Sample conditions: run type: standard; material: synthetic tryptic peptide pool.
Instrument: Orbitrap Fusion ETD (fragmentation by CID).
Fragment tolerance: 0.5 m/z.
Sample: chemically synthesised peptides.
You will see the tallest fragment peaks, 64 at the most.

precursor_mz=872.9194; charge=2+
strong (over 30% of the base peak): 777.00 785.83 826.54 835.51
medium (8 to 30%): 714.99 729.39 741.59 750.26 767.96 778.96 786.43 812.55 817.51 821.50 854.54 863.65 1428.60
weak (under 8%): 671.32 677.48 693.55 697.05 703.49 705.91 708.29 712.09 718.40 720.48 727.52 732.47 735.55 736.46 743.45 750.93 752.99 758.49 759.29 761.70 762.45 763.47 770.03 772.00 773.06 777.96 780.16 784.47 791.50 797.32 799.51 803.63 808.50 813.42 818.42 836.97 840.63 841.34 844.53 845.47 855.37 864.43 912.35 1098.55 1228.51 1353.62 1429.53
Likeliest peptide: LHC[Carbamidomethyl]PEAGFSTQTVAAVG (high, 85%)
Modified residues: carbamidomethylation on C3
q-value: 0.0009
Peptide ends: one end was not made by the enzyme
Residues the ladder does not order: L1-A6, G7-F8, S9-Q11, T12-V13
Fragment annotation:
m/z 708.29: b6
m/z 714.99: b13++
m/z 729.39: y8-NH3
m/z 750.26: b14++
m/z 777.00: b15-H2O++
m/z 785.83: b15++
m/z 826.54: b16-H2O++
m/z 835.51: b16++
m/z 912.35: b8
m/z 1228.51: b11
m/z 1428.60: b13
m/z 1429.53: b13 isotope